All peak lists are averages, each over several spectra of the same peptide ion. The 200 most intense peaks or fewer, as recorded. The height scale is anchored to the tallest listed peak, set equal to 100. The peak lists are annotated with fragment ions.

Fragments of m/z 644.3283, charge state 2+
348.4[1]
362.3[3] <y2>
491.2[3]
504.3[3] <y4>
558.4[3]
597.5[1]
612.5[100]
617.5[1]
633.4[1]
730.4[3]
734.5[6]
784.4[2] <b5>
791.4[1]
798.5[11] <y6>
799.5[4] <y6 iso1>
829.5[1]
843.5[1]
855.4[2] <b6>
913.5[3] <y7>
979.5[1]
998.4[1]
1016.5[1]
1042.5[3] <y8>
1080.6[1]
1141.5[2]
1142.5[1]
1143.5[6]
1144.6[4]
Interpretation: (+144.10)-TEDFM(+15.99)AAAK(+144.10)
Estimated confidence: 90%
Molecular formula: C50[13C]6H90N12[15N]2O18S; Calculated mass: 1286.6420 Da; Intensity explained: 18%; Species: Arabidopsis thaliana; Order not fixed by the main ion series: F4-M5, A8-K9

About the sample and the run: The biological material was derived from Arabidopsis thaliana. Peptide fragmentation: CID. MS2 resolution: low (0.5 m/z tolerance).